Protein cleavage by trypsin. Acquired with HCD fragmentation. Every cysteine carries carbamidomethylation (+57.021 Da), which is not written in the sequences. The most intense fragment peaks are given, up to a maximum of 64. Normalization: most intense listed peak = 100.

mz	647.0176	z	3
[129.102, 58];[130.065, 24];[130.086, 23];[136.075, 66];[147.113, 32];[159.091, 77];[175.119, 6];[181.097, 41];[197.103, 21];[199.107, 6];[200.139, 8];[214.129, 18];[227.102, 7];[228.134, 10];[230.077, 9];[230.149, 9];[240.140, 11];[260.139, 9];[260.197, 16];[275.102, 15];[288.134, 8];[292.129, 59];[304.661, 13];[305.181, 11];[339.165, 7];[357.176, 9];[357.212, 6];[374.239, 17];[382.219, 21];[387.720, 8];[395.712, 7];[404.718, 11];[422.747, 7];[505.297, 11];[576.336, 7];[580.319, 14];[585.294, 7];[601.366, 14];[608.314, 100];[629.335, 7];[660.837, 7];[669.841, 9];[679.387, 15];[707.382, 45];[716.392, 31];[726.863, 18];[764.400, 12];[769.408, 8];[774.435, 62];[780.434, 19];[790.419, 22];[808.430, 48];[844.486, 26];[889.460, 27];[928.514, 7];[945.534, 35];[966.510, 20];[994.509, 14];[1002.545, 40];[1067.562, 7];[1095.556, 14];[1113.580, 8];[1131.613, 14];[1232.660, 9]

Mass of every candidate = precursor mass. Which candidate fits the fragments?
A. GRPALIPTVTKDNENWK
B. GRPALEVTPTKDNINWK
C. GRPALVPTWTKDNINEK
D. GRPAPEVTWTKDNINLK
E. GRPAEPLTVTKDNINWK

Answer: D
The counts of b and y ions that match are 3 for A, 3 for B, 3 for C, 22 for D and 5 for E.

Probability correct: 99%
Peak identities: y1-H2O 129.102; y1-NH3 130.086; y1 147.113; imm W 159.091; b2-NH3 197.103; PE-CO internal 199.107; NI-CO internal 200.139; b2 214.129; PE internal 227.102; NI internal 228.134; DN internal 230.077; TK internal 230.149; b5(2+) 240.140; TW-CO internal 260.139; y2 260.197; TW internal 288.134; b6(2+) 304.661; y3-NH3 357.212; y3 374.239; b4 382.219; b8-H2O(2+) 395.712; b8(2+) 404.718; y7(2+) 422.747; a6 580.319; y5 601.366; b6 608.314; b12-H2O(2+) 660.837; b12(2+) 669.841; a7 679.387; b7 707.382; y6 716.392; b13(2+) 726.863; a8 780.434; b8-H2O 790.419; b8 808.430; y7 844.486; y8-NH3 928.514; y8 945.534; a9 966.510; b9 994.509; a10 1067.562; b10 1095.556; y9 1131.613; y10 1232.660